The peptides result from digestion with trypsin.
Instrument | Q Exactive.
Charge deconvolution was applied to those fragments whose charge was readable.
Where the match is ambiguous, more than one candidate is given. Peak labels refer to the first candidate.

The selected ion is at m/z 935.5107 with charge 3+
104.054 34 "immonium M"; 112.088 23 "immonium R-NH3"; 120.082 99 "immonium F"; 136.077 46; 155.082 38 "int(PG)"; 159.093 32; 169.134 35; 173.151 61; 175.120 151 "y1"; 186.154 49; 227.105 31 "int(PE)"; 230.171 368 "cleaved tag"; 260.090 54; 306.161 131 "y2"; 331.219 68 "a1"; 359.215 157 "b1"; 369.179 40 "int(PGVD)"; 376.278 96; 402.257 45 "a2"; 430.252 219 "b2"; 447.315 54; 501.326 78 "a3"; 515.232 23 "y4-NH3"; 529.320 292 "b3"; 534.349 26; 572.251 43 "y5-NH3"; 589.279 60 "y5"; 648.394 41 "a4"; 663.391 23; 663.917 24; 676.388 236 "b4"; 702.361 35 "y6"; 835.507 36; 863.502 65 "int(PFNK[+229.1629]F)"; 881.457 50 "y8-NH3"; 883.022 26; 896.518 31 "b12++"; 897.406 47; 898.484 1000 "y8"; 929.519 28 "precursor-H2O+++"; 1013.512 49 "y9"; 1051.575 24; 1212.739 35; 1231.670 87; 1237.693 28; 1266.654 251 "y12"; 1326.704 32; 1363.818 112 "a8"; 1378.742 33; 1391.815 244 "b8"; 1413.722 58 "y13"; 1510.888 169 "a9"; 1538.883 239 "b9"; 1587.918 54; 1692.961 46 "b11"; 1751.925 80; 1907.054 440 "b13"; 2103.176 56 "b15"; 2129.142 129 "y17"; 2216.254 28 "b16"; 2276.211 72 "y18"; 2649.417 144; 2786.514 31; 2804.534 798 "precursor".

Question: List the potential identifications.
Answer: [+229.1629]-EAVFPFNK[+229.1629]FPGVDPVLGPEMR 0.99

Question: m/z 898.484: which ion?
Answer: The signal at m/z 898.484 corresponds to y8, namely the last 8 residues (PVLGPEMR), charge 1+.